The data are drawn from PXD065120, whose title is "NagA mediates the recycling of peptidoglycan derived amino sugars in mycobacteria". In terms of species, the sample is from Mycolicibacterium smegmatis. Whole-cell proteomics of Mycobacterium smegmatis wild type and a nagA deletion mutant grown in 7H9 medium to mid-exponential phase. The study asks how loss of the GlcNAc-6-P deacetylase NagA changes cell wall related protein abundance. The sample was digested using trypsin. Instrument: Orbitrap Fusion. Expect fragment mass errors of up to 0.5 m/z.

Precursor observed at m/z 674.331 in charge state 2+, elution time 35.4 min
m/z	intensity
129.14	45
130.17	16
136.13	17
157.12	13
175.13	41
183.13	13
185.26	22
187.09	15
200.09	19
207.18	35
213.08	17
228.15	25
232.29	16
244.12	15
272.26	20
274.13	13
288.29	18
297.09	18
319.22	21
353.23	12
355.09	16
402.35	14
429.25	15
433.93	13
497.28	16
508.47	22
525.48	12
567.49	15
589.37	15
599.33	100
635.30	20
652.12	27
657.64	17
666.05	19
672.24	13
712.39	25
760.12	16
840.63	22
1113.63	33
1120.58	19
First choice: AYSGEQLPETPR (99%)
Mods: none
Intensity explained: 38%
Cleavages seen: 6 of 11
Neutral mass: 1346.647 Da
Peak identities: [(136.13, "Y immonium"), (157.12, "y1-H2O"), (175.13, "y1"), (207.18, "a2"), (272.26, "y2"), (508.47, "b5"), (599.33, "y5"), (712.39, "y6"), (840.63, "y7"), (1113.63, "y10")]